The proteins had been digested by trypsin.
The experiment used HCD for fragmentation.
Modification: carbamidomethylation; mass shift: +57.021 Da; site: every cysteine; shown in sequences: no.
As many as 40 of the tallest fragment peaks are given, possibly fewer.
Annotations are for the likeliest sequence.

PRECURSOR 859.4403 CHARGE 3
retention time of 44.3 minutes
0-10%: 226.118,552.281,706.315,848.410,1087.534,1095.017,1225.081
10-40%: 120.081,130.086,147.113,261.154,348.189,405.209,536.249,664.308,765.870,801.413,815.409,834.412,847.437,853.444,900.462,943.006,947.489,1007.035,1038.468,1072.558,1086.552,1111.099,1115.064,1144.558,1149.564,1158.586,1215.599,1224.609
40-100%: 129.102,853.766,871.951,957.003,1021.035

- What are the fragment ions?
  y1 at 147.113 | y2 at 261.154 | y3 at 348.189 | y4 at 405.209 | y5 at 536.249 | y6 at 664.308 | y8 at 834.412 | y9 at 947.489 | b6 at 706.315 | b9++ at 552.281 | b13++ at 765.870 | b14++ at 815.409 | b15++ at 871.951 | b16++ at 900.462 | b17++ at 957.003 | b18++ at 1021.035 | b19++ at 1086.552 | b20++ at 1115.064 | b21++ at 1158.586 | b22++ at 1215.599 | y1-H2O at 129.102 | y1-NH3 at 130.086 | b21-H2O++ at 1149.564 | parent-NH3+++ at 853.766 | F immonium at 120.081

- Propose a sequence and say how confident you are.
  * RGFSEEQLRQGQNVIGLQMGSNK (99%)

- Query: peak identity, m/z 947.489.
  m/z 947.489: y9, the last 9 residues (IGLQMGSNK), charge 1+.

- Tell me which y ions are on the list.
  y1, y2, y3, y4, y5, y6, y8 and y9.

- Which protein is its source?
  Transgelin-3 (TAGLN3, Q9UI15, Homo sapiens), residues 160 to 182 (not unique: other genes encoding it, 1).

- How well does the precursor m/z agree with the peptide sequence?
  The calculated m/z is 859.4381, so the error is +2.5 ppm.